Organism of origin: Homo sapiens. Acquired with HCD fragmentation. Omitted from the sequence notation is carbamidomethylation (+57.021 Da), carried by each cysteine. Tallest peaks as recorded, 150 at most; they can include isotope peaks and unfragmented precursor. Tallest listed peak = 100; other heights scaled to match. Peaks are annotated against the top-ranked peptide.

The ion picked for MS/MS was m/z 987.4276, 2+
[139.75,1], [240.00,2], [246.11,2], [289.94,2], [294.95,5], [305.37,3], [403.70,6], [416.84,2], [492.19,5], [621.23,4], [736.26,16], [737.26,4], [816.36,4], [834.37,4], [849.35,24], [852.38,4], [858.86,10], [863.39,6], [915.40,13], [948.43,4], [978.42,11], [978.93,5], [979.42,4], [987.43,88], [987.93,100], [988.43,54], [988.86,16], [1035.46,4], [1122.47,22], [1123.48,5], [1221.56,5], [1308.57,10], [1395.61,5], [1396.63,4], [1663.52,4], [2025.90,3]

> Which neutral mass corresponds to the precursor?
Mass (neutral) 1972.841 Da, computed as (m/z − 1.00728) × 2.

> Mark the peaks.
y4 = 492.19, y5 = 621.23, y6 = 736.26, y6 13C = 737.26, b9-H2O = 834.37, y7 = 849.35, b9 = 852.38, y16 2+ = 858.86, b17 2+ = 863.39, y17 2+ = 915.40, y8 = 948.43, precursor-H2O 2+ = 978.42, precursor-NH3 2+ = 978.93, precursor 2+ = 987.43, precursor 2+ 13C = 987.93, precursor 2+ 13C2 = 988.43, y9 = 1035.46, y10 = 1122.47, y10 13C = 1123.48, y11 = 1221.56, y12 = 1308.57, y13 = 1395.61

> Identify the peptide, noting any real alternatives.
1) GSISSM(+15.99)SSVSSVLDEKDDD - confident